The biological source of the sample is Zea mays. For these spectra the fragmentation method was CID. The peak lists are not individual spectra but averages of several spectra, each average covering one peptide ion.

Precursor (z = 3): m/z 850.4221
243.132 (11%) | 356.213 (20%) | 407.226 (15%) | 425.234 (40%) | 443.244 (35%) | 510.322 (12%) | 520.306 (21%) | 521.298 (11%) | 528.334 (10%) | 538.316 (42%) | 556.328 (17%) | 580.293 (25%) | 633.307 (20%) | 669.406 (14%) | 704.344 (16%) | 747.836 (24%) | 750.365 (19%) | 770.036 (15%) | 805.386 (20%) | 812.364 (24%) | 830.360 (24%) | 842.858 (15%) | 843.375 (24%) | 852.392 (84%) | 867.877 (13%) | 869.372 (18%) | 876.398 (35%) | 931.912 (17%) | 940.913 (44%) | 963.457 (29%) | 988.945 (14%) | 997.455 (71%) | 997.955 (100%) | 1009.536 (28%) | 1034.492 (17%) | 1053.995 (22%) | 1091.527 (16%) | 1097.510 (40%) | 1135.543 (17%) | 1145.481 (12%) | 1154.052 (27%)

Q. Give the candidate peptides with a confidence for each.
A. EILSIIEQEGSSQTASATAYHWK
Match probability: 99%
Not ruled out: none

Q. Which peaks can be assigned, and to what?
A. 243.13: b2, 356.21: b3, 425.23: b4-H2O, 443.24: b4, 528.33: a5, 538.32: b5-H2O, 556.33: b5, 633.31: y4, 669.41: b6, 704.34: y5, 747.84: y14++, 805.39: y6, 812.36: y15++, 867.88: y16-NH3++, 876.40: y16++, 931.91: y17-H2O++, 940.91: y17++, 963.46: y8, 988.95: y18-NH3++, 997.46: y18++, 997.96: y18++ iso1, 1034.49: y9, 1054.00: y19++, 1097.51: y20++, 1135.54: y10, 1154.05: y21++

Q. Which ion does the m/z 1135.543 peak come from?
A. The signal at m/z 1135.543 corresponds to y10, namely the last 10 residues (TASATAYHWK), charge 1+.

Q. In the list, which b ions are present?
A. b2, b3, b4, b5 and b6.

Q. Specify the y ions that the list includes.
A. y4, y5, y6, y8, y9, y10, y14, y15, y16, y17, y18, y19, y20 and y21.